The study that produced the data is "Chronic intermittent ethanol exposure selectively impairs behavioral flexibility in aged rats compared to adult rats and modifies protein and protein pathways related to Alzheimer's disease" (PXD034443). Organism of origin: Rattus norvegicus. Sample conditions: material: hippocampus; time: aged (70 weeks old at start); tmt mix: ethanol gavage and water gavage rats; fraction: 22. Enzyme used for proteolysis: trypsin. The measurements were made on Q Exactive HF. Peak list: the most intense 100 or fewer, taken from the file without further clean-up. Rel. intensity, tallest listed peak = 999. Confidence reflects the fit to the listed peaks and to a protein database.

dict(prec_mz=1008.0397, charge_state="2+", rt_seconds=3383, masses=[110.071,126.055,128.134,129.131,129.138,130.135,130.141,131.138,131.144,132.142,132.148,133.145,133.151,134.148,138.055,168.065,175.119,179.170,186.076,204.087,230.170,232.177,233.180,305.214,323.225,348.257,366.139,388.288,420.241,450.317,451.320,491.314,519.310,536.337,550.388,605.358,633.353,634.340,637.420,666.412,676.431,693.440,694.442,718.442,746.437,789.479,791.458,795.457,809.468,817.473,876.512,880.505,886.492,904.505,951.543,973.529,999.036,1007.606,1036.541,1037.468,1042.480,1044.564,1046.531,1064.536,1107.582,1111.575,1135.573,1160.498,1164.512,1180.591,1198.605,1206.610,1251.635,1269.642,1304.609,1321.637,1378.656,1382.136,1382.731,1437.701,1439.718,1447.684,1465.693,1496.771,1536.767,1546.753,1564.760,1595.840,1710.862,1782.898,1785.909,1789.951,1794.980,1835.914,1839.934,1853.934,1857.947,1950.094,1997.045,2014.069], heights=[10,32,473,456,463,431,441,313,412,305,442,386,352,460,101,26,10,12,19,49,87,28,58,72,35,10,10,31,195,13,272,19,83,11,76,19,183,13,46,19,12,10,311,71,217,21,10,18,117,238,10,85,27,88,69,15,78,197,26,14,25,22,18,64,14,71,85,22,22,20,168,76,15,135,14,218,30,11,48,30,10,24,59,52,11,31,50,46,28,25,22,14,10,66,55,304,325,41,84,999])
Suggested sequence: (tmtpro)-DVNLASC(cam)AADGSVK(tmtpro)
Estimated probability: 99%
Modified residues: a TMTpro tag on the N-terminus, carbamidomethylation on C7 and a TMTpro tag on K14
Calculated mass: 2014.0650 Da
Error: -0.1 ppm
Intensity explained: 75%
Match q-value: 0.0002
Neutral mass: 2014.065 Da
Stretches of unproven order: none
Assigned peaks: 128.134 reporter, 129.131 reporter, 129.138 reporter, 130.135 reporter, 130.141 reporter, 131.138 reporter, 131.144 reporter, 132.142 reporter, 132.148 reporter, 133.145 reporter, 133.151 reporter, 134.148 reporter, 305.214 tag ion, 420.241 b1, 451.320 y1, 491.314 a2, 519.310 b2, 550.388 y2, 605.358 a3, 633.353 b3, 637.420 y3, 676.431 y4-H2O, 694.442 y4, 718.442 a4, 746.437 b4, 789.479 a5, 791.458 y5-H2O, 809.468 y5, 817.473 b5, 876.512 a6, 880.505 y6, 886.492 b6-H2O, 904.505 b6, 951.543 y7, 999.036 p-H2O 2+, 1036.541 a7, 1046.531 b7-H2O, 1064.536 b7, 1107.582 a8, 1111.575 y8, 1135.573 b8, 1180.591 y9-H2O, 1198.605 y9, 1206.610 b9, 1251.635 y10-H2O, 1269.642 y10, 1304.609 b10-NH3, 1321.637 b10, 1378.656 b11, 1382.731 y11, 1437.701 a12, 1447.684 b12-H2O, 1465.693 b12, 1496.771 y12, 1536.767 a13, 1546.753 b13-H2O, 1564.760 b13, 1595.840 y13